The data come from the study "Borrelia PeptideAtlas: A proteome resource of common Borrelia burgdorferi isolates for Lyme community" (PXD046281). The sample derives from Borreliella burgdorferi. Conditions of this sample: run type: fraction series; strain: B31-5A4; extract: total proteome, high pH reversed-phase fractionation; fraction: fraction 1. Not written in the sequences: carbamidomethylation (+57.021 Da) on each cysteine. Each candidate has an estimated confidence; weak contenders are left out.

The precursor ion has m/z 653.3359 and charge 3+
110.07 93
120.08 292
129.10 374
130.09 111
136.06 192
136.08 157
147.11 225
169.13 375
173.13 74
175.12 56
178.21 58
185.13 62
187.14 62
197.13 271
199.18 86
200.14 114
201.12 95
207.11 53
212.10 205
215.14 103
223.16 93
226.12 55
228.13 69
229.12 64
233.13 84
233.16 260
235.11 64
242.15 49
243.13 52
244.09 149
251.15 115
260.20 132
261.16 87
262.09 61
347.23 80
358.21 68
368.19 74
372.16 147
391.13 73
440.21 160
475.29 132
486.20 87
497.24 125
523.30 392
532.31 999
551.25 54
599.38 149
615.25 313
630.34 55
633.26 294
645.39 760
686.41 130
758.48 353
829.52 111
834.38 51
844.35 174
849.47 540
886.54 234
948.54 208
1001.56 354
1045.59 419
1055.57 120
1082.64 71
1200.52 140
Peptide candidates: {"ELM[Oxidation]NEPNIDGALIGGASLK": "firm"}
Molecular formula: C83H140N22O30S
Theoretical neutral mass: 1956.9826 Da
Precursor mass error: +1.6 ppm
Share of listed intensity explained: 57%
Backbone bonds with an ion: 13 of 18
Order taken from the database: E1-L2, M3-E5, P6-N7, G15-A16
Identified fragments: y(1)-H2O = 129.10; y(1)-NH3 = 130.09; y(1) = 147.11; internal AL = 185.13; internal NI-CO = 200.14; y(4)-NH3^2 = 201.12; internal PN = 212.10; a(2) = 215.14; internal NI = 228.13; internal ID = 229.12; internal GAL = 242.15; b(2) = 243.13; internal NE = 244.09; y(2) = 260.20; internal M[Oxidation]N = 262.09; y(3) = 347.23; b(3)-H2O = 372.16; internal M[Oxidation]NE = 391.13; b(4)-CH4SO = 440.21; y(5) = 475.29; b(4)-H2O = 486.20; internal PNIDG = 497.24; y(6) = 532.31; b(5)-H2O = 615.25; b(5) = 633.26; y(7) = 645.39; y(8) = 758.48; y(9) = 829.52; b(7) = 844.35; y(10) = 886.54; y(11) = 1001.56; b(11) = 1200.52